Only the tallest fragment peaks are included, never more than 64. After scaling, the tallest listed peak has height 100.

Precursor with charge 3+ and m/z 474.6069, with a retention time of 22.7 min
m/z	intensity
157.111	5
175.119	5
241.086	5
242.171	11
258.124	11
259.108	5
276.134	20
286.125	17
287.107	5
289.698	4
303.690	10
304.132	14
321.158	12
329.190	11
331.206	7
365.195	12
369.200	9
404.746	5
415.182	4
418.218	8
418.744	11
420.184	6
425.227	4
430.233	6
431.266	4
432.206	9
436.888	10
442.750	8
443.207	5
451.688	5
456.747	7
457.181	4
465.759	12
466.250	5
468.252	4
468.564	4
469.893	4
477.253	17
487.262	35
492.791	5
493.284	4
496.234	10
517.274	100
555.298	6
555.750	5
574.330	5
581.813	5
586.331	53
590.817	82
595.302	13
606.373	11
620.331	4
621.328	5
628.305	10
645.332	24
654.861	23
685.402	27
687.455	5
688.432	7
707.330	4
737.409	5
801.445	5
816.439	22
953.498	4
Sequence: LKAGVHMVVGTPGR, probability 0.99
Theoretical neutral mass: 1420.7973 Da
Explained intensity: 44%
Bond coverage: 10 of 13
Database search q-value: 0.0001
From protein: RNA helicase (TGME49_250770, A0A125YLG2)
Location: 154-167
Precursor neutral mass: 1420.799 Da
Ions assigned: y1 (175.119); b6^2 (303.690); y3 (329.190); int. AGVH (365.195); b8^2 (418.744); y9-H2O^2 (468.252); y9^2 (477.253); y5 (487.262); y11^2 (555.298); y12-H2O^2 (581.813); y6 (586.331); y12^2 (590.817); b6 (606.373); y13^2 (654.861); y7 (685.402); b7 (737.409); y8 (816.439); y9 (953.498)

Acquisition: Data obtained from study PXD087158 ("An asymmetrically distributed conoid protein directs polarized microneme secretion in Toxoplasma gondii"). Sample species: Toxoplasma gondii ME49. The sample: extract: streptavidin enrichment of biotinylated proteins, in-gel tryptic digest. Proteins were proteolysed with trypsin.